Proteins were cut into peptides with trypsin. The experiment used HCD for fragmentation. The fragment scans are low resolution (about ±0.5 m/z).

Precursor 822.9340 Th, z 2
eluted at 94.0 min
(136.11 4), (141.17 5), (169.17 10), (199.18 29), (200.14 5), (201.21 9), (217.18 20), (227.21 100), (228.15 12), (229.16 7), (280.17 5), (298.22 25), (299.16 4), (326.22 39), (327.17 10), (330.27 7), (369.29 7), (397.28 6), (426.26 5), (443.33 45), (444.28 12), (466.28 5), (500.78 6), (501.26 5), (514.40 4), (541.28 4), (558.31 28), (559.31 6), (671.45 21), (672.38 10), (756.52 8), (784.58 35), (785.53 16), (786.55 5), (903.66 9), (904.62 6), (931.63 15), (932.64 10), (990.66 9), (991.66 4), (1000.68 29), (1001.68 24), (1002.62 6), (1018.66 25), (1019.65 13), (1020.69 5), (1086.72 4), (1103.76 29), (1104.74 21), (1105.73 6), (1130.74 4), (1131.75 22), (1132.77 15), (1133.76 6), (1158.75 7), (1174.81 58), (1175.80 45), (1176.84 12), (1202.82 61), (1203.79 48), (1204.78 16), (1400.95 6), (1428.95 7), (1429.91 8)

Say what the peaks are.
| m/z | ion |
|---|---|
| 217.18 | y2 +VV |
| 514.40 | y5 +APE |
| 1202.82 | y11 |
| 558.31 | b5 |
| 671.45 | b6 +L |
| 784.58 | b7 +L |
| 931.63 | b8 +F |
| 1018.66 | b9 +S |
| 1131.75 | b10 +I |
| 1428.95 | b13 +APE |
| 426.26 | b4-NH3 |
| 541.28 | b5-NH3 |
| 1000.68 | b9-H2O |
| 756.52 | a7 |
| 903.66 | a8 |
| 990.66 | a9 |
| 1103.76 | a10 |
| 1400.95 | a13 |
| 443.33 | b4 or y4 |
| 559.31 | b5 iso1 |
| 672.38 | b6 iso1 |
| 785.53 | b7 iso1 |
| 932.64 | b8 iso1 |
| 1001.68 | b9-H2O iso1 |
| 1019.65 | b9 iso1 |
| 1132.77 | b10 iso1 |
| 1203.79 | y11 iso1 |

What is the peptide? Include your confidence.
RGNDDLLFSIAPEVV (0.99)

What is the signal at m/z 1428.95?
At m/z 1428.95 the ion is b13, which denotes the first 13 residues (RGNDDLLFSIAPE), charge 1+.

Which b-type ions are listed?
b5, b6, b7, b8, b9, b10 and b13.

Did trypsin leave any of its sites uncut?
Cleavage did not occur after R1; the total is 1.